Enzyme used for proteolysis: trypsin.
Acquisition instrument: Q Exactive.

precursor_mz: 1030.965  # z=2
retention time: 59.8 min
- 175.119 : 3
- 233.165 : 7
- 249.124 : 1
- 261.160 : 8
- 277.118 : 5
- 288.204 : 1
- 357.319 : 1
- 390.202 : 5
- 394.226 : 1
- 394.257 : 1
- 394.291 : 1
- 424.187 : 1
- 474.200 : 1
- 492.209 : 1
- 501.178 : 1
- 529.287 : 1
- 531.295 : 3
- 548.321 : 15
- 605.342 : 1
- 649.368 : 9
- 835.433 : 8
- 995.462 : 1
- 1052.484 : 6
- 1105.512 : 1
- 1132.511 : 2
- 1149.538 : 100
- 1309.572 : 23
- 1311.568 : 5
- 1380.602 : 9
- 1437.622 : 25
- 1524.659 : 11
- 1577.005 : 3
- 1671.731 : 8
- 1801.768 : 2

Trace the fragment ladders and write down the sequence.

Since the precursor at m/z 1030.965 has charge 2+, its neutral mass is 2059.915 Da.

y-ion series, C-terminus onward, starting at 19.018 (water plus a proton):
y1 175.119: +156.101 = R
y2 288.204: +113.085 = L/I
y4 548.321: +260.117 = perhaps L/I + M(+15.99), or P + Y (order unknown)
y5 649.368: +101.047 = T
y ion 835.433: +186.065 = perhaps W, or A + D, or E + G (order unknown)
y ion 995.462: +160.029 = C(+57.02)
y ion 1052.484: +57.022 = G
y ion 1149.538: +97.054 = P
y ion 1309.572: +160.034 = C(+57.02)
y ion 1380.602: +71.030 = A
y ion 1437.622: +57.020 = G
y ion 1524.659: +87.037 = S
y ion 1671.731: +147.072 = F
MH+ - last y ion: 389.19 = a gap (residues unknown)

Series: b; read from: N-terminus; start: a proton (1.007):
b2 261.160: +260.153 = perhaps F + L/I (order unknown)
b3 390.202: +129.042 = E

Combined: (260.153 Da)EFSGAC(cam)PGC(cam)(186.065 Da)T(260.117 Da)LR. These steps give only the mass of each gap. L = Leu or Ile.

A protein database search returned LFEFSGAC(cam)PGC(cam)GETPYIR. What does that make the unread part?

LF weighs 260.152, for the gap of 260.153.
GE weighs 186.064, for the gap of 186.065.
PY weighs 260.116, for the gap of 260.117.
Peptide mass: 2059.913 Da (calculated).

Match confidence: 99%
Matched peaks:
1149.54	y10
1437.62	y13
1309.57	y11
548.32	y4
1524.66	y14
1380.60	y12
649.37	y5
261.16	b2
835.43	y7
1671.73	y15
233.17	a2
1052.48	y9
390.20	b3
277.12	FE internal
175.12	y1
531.30	y4-17
1132.51	y10-17
995.46	y8
424.19	FEF internal
249.12	FE-28 internal
501.18	PGC(cam)GE internal
288.20	y2